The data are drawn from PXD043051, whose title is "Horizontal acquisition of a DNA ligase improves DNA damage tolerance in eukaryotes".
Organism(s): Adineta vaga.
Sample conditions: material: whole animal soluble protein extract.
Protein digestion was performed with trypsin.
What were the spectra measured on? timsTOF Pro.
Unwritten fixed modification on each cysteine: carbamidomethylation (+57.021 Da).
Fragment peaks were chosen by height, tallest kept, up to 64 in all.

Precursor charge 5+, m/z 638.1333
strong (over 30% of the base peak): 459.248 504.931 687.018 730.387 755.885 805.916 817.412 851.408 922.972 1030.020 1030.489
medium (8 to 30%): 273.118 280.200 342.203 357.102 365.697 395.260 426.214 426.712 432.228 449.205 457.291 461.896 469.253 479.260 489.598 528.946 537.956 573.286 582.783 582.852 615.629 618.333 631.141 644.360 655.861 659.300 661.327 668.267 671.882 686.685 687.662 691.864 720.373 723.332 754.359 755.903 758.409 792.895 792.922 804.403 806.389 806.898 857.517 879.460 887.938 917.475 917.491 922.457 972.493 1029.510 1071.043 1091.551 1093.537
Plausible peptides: {"REIEKQ[Deamidated]EFALHEVYAVDVLVSSGEGKPR": "more likely than not"}
Precursor neutral mass: 3185.630 Da
Peak assignments: 365.697 is y7^2, 449.205 is int YAVD, 457.291 is y4, 671.882 is y13^2, 687.018 is b17^3, 691.864 is b11^2, 730.387 is y7, 758.409 is y21^3, 805.916 is b13^2, 817.412 is y8, 922.972 is b15^2, 972.493 is b16^2, 1030.020 is b17^2, 1071.043 is b18-NH3^2